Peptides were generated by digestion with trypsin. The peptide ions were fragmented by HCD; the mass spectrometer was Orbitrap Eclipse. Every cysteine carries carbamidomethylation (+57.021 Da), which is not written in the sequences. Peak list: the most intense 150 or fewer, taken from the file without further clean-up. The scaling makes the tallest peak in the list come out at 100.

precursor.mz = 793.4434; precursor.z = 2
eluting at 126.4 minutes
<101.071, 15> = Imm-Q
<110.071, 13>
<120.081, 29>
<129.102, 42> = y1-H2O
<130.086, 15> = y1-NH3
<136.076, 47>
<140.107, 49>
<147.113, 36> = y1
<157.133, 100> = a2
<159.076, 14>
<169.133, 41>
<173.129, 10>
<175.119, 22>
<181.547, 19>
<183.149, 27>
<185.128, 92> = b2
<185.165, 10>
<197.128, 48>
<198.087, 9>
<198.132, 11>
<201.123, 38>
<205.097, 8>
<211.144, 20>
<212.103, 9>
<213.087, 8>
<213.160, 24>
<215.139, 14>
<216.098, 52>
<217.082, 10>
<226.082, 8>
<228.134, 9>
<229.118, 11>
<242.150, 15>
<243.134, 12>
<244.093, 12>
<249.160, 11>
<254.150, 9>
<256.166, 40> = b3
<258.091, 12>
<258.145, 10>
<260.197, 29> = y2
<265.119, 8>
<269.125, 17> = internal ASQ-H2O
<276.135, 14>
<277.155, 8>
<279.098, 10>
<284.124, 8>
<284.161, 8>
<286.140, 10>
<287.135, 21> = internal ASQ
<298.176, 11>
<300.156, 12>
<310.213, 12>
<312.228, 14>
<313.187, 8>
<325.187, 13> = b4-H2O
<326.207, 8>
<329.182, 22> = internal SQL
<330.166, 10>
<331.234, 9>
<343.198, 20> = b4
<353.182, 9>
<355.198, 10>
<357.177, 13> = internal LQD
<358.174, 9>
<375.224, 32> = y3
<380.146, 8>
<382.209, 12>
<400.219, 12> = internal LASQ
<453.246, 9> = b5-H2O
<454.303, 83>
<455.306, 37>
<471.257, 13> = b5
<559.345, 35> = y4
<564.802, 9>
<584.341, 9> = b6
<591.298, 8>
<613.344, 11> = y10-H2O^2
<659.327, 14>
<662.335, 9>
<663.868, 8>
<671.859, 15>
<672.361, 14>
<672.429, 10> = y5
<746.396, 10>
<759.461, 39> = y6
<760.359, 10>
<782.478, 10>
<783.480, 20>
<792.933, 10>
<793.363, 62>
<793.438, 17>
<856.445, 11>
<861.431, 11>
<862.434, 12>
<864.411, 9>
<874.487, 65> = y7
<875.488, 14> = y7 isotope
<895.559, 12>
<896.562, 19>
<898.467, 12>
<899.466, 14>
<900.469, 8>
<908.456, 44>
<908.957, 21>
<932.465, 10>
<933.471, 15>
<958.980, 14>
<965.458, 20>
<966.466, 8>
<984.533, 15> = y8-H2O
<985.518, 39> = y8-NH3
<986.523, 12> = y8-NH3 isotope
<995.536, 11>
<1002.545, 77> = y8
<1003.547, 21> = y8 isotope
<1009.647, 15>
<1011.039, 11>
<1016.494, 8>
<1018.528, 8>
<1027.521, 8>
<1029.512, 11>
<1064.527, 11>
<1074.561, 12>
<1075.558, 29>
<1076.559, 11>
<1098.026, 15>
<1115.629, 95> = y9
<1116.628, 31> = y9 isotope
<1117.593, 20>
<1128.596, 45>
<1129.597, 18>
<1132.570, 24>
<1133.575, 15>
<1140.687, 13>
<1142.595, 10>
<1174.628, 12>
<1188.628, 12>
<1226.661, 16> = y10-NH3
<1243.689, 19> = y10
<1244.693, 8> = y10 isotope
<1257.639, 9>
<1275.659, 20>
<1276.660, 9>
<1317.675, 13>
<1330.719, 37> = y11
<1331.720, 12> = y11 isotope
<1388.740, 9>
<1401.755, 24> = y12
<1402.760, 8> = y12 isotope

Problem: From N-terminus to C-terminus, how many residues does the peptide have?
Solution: Residues: 14.

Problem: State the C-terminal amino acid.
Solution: Lysine, written K.

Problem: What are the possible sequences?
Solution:
- ALASQLQDSLK(prop)DLK, strong

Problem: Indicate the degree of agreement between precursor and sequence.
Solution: A theoretical m/z of 793.4434 puts the error at 0.0 ppm.

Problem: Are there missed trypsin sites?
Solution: Count: 0.